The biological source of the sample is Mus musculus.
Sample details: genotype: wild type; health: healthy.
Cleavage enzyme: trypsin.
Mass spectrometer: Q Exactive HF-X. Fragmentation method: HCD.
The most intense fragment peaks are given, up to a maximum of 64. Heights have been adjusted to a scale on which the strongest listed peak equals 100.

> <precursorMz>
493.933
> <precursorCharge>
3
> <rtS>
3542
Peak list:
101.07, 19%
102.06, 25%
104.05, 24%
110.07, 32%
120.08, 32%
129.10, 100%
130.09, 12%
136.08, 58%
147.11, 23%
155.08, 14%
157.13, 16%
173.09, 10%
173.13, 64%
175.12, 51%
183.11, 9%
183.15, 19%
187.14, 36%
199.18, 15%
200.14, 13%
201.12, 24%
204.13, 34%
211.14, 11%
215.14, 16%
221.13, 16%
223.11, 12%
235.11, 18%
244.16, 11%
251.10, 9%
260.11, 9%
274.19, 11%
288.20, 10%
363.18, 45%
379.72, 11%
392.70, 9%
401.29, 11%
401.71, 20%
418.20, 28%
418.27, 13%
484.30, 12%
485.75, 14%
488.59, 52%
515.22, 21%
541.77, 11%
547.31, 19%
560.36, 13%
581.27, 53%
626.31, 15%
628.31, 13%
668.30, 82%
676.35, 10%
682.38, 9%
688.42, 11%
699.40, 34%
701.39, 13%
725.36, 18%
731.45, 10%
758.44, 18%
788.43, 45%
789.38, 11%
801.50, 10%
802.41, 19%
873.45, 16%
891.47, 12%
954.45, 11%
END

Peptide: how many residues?
It has 12 residues.

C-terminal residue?
That is arginine (R).

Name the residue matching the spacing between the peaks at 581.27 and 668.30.
Observed difference: 87.03. Matching residue: serine (S). Residue mass: 87.03.

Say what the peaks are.
y1 at 175.12, y3 at 418.20, y4 at 581.27, y5 at 668.30, b2 at 215.14, b6 at 699.40, b6-NH3 at 682.38, a2 at 187.14, Q immonium at 101.07, E immonium at 102.06, Y immonium at 136.08

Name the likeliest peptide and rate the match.
TLKIENISYQDR (almost certain, 99%)

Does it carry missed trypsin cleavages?
Cleavage did not occur after K3; the total is 1.